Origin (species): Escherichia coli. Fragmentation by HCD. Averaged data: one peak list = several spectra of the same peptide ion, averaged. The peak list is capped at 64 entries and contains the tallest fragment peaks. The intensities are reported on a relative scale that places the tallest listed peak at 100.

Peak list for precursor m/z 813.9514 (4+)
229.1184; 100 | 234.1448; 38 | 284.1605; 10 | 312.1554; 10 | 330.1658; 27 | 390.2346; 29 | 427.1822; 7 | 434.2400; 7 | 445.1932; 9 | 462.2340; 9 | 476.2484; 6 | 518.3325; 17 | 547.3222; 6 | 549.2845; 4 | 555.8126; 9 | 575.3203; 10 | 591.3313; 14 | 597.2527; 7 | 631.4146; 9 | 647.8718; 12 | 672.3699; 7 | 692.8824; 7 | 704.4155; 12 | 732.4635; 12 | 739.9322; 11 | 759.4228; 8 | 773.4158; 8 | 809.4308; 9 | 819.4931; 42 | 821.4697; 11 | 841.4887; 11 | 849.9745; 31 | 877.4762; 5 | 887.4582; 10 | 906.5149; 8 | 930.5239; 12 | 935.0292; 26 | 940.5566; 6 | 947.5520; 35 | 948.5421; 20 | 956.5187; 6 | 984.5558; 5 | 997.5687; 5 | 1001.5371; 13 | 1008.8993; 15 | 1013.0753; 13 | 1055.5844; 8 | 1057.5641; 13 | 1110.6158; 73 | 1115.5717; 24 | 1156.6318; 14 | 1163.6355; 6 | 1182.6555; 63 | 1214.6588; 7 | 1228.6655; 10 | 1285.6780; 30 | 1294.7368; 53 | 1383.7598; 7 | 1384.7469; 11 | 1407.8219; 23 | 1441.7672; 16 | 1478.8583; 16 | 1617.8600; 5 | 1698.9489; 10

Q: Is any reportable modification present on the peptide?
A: No reportable modification.

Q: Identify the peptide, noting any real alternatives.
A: DLTDSTVLRNLGVGIGYALIAYQSTLKGVSK (99%)

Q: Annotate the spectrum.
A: y2 = 234.1448 | y4 = 390.2346 | y5 = 518.3325 | y6 = 631.4146 | y7 = 732.4635 | y8 = 819.4931 | y9 = 947.5520 | y10 = 1110.6158 | y10++ = 555.8126 | y11++ = 591.3313 | y12 = 1294.7368 | y12++ = 647.8718 | y13 = 1407.8219 | y13++ = 704.4155 | y14 = 1478.8583 | y14++ = 739.9322 | y15++ = 821.4697 | y16 = 1698.9489 | y16++ = 849.9745 | y17++ = 906.5149 | y18++ = 935.0292 | y19++ = 984.5558 | y20++ = 1013.0753 | y29+++ = 1008.8993 | b2 = 229.1184 | b3 = 330.1658 | b4 = 445.1932 | b9 = 1001.5371 | b10 = 1115.5717 | b11 = 1228.6655 | b12 = 1285.6780 | b13 = 1384.7469 | b13++ = 692.8824 | b14 = 1441.7672 | y9-NH3 = 930.5239 | y11-H2O = 1163.6355 | b3-H2O = 312.1554 | b4-H2O = 427.1822 | b10-H2O++ = 549.2845 | int(IAYQ) = 476.2484 | y9 iso1 = 948.5421